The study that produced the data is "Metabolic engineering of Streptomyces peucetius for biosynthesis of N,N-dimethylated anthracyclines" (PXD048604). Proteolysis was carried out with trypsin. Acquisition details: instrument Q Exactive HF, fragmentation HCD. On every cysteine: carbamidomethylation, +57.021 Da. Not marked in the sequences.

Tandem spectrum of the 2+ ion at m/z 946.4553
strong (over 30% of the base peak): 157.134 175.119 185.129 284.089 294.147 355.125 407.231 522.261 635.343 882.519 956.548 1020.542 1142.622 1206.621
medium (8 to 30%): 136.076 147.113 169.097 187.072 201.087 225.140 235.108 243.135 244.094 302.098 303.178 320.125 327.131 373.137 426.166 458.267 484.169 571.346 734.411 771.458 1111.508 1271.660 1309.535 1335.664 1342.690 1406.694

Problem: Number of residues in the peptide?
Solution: Peptide length = 17 residues.

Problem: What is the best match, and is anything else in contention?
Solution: ALEGDAEWGQTVLDLM[Oxidation]K (good)

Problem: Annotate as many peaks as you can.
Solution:
147.113 → y1
294.147 → y2
407.231 → y3
522.261 → y4
635.343 → y5
734.411 → y6
1020.542 → y9
1206.621 → y10
1335.664 → y11
1406.694 → y12
185.129 → b2
571.346 → y5-CH4SO
771.458 → y7-CH4SO
956.548 → y9-CH4SO
1142.622 → y10-CH4SO
1271.660 → y11-CH4SO
157.134 → a2
187.072 → int EG
201.087 → int AE
243.135 → int LE
244.094 → int GDA
284.089 → int EGD-H2O
302.098 → int EGD
373.137 → int EGDA

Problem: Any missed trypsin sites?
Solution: None.